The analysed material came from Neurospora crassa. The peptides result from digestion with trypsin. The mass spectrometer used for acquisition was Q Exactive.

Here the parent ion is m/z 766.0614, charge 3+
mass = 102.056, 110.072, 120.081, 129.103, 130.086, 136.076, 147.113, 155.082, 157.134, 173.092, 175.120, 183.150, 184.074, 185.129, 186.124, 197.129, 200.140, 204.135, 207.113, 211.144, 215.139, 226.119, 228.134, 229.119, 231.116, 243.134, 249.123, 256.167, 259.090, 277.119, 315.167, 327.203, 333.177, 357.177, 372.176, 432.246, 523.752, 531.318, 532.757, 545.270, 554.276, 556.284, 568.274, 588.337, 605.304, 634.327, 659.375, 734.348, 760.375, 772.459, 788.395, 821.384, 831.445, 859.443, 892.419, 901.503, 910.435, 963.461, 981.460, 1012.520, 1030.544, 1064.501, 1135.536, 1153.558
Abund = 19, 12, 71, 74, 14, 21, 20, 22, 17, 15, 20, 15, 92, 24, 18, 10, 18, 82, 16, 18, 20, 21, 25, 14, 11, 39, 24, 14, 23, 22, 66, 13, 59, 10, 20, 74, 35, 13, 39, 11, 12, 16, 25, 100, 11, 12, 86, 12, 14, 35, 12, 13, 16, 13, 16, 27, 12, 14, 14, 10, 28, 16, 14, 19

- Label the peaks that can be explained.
  a1 = 102.056, immonium F = 120.081, y1-H2O = 129.103, y1-NH3 = 130.086, y1 = 147.113, int(AT-H2O) = 155.082, int(AL-CO) = 157.134, int(AT) = 173.092, int(AL) = 185.129, y2-H2O = 186.124, int(AK) = 200.140, y2 = 204.135, int(LE-CO) = 215.139, int(AGV) = 228.134, int(VE) = 229.119, int(LE) = 243.134, a2 = 249.123, int(GVV) = 256.167, b2 = 277.119, y3-H2O = 315.167, int(AGVV) = 327.203, y3 = 333.177, int(LEE) = 372.176, y4 = 432.246, y5 = 531.318, b10-H2O++ = 532.757, b11-H2O++ = 568.274, y6 = 588.337, b5-H2O = 605.304, y7 = 659.375, b6-H2O = 734.348, y8 = 772.459, b7-H2O = 821.384, b8-H2O = 892.419, y9 = 901.503, b8 = 910.435, b9-H2O = 963.461, y10 = 1030.544, b10-H2O = 1064.501, b11-H2O = 1135.536, b11 = 1153.558

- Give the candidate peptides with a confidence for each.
  #1 EFAKFESAATALEEIAGVVEGK - 0.99